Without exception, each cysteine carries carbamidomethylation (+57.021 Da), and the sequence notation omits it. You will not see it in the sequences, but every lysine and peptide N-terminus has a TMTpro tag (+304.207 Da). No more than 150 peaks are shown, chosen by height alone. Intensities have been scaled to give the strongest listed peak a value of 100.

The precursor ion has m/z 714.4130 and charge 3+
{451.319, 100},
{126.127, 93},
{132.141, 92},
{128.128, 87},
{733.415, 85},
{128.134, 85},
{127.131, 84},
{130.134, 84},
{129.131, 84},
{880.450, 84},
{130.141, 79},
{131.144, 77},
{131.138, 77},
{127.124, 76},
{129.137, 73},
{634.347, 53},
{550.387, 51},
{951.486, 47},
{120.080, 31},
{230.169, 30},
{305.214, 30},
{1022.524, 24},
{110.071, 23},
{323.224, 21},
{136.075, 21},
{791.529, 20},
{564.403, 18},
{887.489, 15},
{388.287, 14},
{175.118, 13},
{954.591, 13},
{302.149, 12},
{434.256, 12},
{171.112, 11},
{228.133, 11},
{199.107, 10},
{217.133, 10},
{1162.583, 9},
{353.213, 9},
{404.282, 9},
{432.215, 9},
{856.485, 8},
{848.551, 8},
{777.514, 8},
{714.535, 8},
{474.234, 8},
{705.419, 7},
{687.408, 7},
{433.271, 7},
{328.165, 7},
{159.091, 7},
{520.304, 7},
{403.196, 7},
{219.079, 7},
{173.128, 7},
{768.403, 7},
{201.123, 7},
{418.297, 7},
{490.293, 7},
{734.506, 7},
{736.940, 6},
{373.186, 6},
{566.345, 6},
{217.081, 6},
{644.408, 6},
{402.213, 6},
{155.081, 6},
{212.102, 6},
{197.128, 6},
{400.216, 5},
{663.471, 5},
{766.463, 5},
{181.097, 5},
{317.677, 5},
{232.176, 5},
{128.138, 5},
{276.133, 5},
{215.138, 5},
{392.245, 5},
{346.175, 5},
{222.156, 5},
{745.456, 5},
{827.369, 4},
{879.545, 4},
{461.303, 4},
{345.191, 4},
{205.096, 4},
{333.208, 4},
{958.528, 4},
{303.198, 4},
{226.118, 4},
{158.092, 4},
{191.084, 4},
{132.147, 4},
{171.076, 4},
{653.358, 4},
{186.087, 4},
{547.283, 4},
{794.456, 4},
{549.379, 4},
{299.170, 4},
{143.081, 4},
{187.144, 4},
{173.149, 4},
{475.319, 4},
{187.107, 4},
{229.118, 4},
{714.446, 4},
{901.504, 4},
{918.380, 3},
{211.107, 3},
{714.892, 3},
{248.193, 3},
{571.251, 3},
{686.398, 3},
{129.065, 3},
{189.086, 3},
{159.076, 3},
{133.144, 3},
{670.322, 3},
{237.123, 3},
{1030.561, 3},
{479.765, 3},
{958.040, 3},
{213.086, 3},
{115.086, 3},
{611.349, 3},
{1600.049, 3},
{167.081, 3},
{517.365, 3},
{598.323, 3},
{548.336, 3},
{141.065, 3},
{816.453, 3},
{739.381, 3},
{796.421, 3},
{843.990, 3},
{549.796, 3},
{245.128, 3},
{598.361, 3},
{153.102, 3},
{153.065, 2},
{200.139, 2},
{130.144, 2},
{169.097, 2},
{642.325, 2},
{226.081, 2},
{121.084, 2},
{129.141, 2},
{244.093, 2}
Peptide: SQNVM[+15.9949]AAASIANIVK (confidence 0.99)
PTMs: oxidation on M5
Molecular formula: C80[13C]14H163N21[15N]4O28S
Share of listed intensity explained: 71%
Cleavages seen: 12 of 14
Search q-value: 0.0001
Protein: T-complex protein 1 subunit alpha (Tcp1, P11983)
Protein positions: 19-33
Observed mass: 2140.217 Da
Order not fixed by the main ion series: A8-I10
Peaks accounted for: 451.319: y1+, 550.387: y2+, 663.471: y3+, 777.514: y4+, 848.551: y5+, 392.245: b1+, 520.304: b2+, 634.347: b3+, 733.415: b4+, 880.450: b5+, 951.486: b6+, 1022.524: b7+, 816.453: b5-CH4SO+, 887.489: b6-CH4SO+, 958.528: b7-CH4SO+, 1162.583: b9-H2O+, 705.419: a4+, 115.086: internal-AA-CO, 141.065: internal-AS-H2O, 143.081: internal-AA, 158.092: internal-AN-CO, 159.076: internal-AS, 173.128: internal-SI-CO, 186.087: internal-AN, 191.084: internal-M[+15.9949]A-CO, 200.139: internal-NI-CO, 201.123: internal-SI, 219.079: internal-M[+15.9949]A, 228.133: internal-NI, 299.170: internal-IAN, 305.214: whole tag, 126.127: reporter ion, 127.124: reporter ion, 127.131: reporter ion, 128.128: reporter ion, 128.134: reporter ion, 128.138: reporter ion, 129.131: reporter ion, 129.137: reporter ion, 129.141: reporter ion, 130.134: reporter ion, 130.141: reporter ion, 130.144: reporter ion, 131.138: reporter ion, 131.144: reporter ion, 132.141: reporter ion, 132.147: reporter ion, 133.144: reporter ion

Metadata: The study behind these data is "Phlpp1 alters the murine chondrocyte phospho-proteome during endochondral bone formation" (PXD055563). Sampled organism(s): Mus musculus. Recorded for this sample: material: chondrocytes; extract: total protein (unenriched); fraction: 12. Enzyme: trypsin. The instrument was Orbitrap Fusion Lumos.